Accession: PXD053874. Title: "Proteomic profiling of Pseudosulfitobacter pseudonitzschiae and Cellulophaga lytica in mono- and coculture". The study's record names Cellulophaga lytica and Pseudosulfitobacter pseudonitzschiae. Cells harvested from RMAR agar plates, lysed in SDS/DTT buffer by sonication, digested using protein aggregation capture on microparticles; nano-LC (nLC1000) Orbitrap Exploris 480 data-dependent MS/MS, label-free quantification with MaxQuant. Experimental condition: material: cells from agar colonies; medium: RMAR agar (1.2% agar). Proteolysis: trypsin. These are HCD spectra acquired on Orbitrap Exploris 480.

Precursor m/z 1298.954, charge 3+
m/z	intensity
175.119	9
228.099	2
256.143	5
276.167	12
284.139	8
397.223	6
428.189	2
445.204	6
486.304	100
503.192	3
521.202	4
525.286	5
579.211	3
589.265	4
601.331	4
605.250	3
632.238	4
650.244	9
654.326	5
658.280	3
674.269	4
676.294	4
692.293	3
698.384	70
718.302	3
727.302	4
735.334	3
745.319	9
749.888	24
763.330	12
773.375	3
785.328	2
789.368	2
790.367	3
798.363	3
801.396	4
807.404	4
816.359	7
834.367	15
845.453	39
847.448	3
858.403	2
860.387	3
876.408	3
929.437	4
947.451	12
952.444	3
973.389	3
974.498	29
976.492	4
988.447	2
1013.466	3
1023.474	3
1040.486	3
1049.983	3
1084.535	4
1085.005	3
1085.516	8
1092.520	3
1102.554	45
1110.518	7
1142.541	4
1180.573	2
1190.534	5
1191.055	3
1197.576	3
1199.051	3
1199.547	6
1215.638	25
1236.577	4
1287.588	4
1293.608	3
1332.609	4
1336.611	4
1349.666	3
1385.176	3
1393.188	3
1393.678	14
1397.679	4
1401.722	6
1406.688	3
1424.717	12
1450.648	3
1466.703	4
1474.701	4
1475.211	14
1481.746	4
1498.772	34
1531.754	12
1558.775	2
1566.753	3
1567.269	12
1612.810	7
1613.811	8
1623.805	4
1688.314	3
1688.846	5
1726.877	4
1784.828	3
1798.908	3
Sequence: ASSSGMELALYSKVGMGDGQQANNPWLQEFPDPITR (99%)
Calculated monoisotopic mass: 3893.8353 Da
Intensity explained: 75%
Backbone bonds with an ion: 23 of 35
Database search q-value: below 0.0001
Observed mass: 3893.840 Da
Order taken from the database: A1-M6, K13-V14, M16-D18, G19-A22, P33-I34
Peak assignments: 175.119 (y1) | 276.167 (y2) | 486.304 (y4) | 601.331 (y5) | 698.384 (y6) | 845.453 (y7) | 974.498 (y8) | 1102.554 (y9) | 1215.638 (y10) | 1401.722 (y11) | 1498.772 (y12) | 749.888 (y12 2+) | 1612.810 (y13) | 1726.877 (y14) | 1349.666 (y24 2+) | 1393.188 (y25 2+) | 1474.701 (y26 2+) | 1566.753 (y28 2+) | 521.202 (b6) | 650.244 (b7) | 763.330 (b8) | 834.367 (b9) | 947.451 (b10) | 1110.518 (b11) | 1424.717 (b14) | 1481.746 (b15) | 1784.828 (b18) | 1085.005 (b22 2+) | 1199.051 (b24 2+) | 1084.535 (y9-H2O) | 1085.516 (y9-NH3) | 228.099 (b3-H2O) | 503.192 (b6-H2O) | 632.238 (b7-H2O) | 745.319 (b8-H2O) | 816.359 (b9-H2O) | 929.437 (b10-H2O) | 654.326 (b13-H2O 2+) | 1406.688 (b14-H2O) | 1040.486 (b21-H2O 2+) | 1190.534 (b24-NH3 2+) | 735.334 (a8) | 256.143 (int. PW-CO) | 284.139 (int. PW) | 397.223 (int. PWL) | 428.189 (int. QANN) | 525.286 (int. PWLQ) | 801.396 (int. PWLQEF) | 1199.547 (b24 2+ isotope) | 1613.811 (y13 isotope)